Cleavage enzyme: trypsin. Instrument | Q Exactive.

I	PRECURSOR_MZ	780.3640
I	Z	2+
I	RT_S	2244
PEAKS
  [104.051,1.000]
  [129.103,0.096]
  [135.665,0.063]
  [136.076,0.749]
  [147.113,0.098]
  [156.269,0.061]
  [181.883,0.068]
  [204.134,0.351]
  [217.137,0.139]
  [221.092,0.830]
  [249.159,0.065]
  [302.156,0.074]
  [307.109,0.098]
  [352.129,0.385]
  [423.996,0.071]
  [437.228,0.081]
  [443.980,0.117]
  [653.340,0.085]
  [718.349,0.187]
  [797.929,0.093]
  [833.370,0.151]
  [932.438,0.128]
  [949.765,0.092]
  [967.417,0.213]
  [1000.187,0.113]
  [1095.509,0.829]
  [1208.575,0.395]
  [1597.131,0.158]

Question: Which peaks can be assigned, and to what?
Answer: y1+ +K at 147.113 | y2+ +G at 204.134 | y6+ at 718.349 | y7+ +D at 833.370 | y8+ +V at 932.438 | y9+ +Y at 1095.509 | y10+ +I at 1208.575 | b2+ +YG at 221.092 | b3+ +M at 352.129 | y1-H2O+ at 129.103 | imm M at 104.051 | imm Y at 136.076

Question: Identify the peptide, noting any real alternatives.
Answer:
1. YGMIYVDRDNEGK: secure, 99%

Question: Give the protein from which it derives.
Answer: 6-phospho-beta-glucosidase (bglA, A0A0B7GVP2, Treponema phagedenis), residues 440 to 452.

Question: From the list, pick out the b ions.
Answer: b2 and b3.

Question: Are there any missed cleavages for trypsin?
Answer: 1 missed: after R8.